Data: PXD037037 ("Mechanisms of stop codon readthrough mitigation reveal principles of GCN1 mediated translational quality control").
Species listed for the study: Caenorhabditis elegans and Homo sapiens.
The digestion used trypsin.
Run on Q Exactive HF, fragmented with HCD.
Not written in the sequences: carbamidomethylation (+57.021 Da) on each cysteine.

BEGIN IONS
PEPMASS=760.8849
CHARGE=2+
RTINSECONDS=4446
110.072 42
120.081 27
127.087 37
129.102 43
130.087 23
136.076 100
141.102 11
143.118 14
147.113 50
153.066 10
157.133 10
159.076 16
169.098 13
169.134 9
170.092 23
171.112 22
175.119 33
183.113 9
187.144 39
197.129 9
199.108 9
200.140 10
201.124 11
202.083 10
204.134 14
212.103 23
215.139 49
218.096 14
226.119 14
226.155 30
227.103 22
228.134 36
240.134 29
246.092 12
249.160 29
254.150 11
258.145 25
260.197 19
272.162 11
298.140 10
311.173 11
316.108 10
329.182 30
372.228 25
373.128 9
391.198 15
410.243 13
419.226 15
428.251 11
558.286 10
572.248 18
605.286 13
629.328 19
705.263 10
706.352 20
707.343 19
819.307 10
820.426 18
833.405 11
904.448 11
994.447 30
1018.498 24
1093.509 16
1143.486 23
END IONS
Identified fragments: 147.113 [y1], 372.228 [y3], 558.286 [y5], 820.426 [y7], 159.076 [b2], 272.162 [b3], 129.102 [y1-H2O], 130.087 [y1-NH3], 258.145 [y2-NH3], 254.150 [b3-H2O], 136.076 [Y immonium]
Best candidate: SALNESVYVGEPQK
Chance of being right: 0.90
Lower-ranked matches: nothing close
PTMs: none | Monoisotopic mass: 1519.7518 Da | Explained intensity: 25% | Cleavages seen: 6 of 13 | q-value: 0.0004 | Species: Caenorhabditis elegans | Precursor neutral mass: 1519.755 Da